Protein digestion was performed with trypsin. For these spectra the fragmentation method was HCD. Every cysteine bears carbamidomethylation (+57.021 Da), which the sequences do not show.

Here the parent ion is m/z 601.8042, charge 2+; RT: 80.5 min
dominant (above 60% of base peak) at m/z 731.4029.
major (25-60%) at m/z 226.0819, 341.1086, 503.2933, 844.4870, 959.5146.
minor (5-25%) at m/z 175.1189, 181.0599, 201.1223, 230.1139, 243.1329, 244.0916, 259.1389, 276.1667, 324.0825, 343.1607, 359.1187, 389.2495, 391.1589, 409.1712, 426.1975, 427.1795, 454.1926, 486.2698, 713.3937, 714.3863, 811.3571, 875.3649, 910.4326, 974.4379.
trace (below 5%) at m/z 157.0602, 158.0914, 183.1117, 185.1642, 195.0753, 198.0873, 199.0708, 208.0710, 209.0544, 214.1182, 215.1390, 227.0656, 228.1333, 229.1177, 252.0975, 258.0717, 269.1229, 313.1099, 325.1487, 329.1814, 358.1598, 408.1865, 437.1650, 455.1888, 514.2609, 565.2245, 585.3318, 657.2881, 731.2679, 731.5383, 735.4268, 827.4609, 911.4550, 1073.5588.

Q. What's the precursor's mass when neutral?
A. Using (m/z − 1.00728) × 2, the mass is 1201.594 Da.

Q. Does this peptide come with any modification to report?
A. No modifications to list.

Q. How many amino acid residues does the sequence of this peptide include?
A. It has 10 residues.

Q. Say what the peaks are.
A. 158.0914: y1-NH3, 175.1189: y1, 201.1223: int DL-CO, 214.1182: int VN, 215.1390: int IT, 226.0819: b2-H2O, 227.0656: b2-NH3, 228.1333: int NI, 229.1177: int DL, 243.1329: int LE, 244.0916: b2, 259.1389: y2-NH3, 276.1667: y2, 329.1814: int NIT, 341.1086: b3-H2O, 343.1607: int NDL, 358.1598: int DLE, 359.1187: b3, 389.2495: y3, 454.1926: b4-H2O, 486.2698: y4-NH3, 503.2933: y4, 585.3318: y5-NH3, 713.3937: y6-H2O, 731.4029: y6, 827.4609: y7-NH3, 844.4870: y7, 959.5146: y8, 1073.5588: y9

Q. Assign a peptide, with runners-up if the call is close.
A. ENDLEVNITR (99%)

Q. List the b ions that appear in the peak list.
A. b2 and b3.